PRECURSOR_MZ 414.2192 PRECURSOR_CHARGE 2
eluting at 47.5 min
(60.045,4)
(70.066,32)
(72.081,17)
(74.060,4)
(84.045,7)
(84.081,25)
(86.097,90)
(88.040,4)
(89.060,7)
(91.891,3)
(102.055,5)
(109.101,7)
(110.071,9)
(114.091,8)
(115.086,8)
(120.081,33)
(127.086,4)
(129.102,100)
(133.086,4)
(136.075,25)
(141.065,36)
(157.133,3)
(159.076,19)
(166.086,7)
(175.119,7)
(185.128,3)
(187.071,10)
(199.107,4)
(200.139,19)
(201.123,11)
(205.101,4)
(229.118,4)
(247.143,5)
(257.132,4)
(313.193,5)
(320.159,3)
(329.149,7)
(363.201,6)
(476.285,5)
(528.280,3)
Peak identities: y1 +F 166.086; y2 +Y 329.149; y4 +AK 528.280; b2 +AD 187.071; a2 159.076; internal-AKY 363.201; internal-LAKY 476.285; Imm-K-17 84.081; Imm-L/I 86.097; Imm-D 88.040; Imm-F 120.081; Imm-Y 136.075
ID: ADLAKYF
Match probability: 55%
Competing matches: something else, probability 45%

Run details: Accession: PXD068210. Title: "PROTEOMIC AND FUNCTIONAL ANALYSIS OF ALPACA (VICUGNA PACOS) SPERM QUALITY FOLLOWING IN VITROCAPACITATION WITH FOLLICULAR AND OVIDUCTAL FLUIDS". The sample analysed here came from Vicugna pacos. Conditions of this sample: material: follicular fluid; time: preovulatory (7-9 mm follicles). The proteins underwent trypsin digestion. Acquired on Q Exactive with HCD.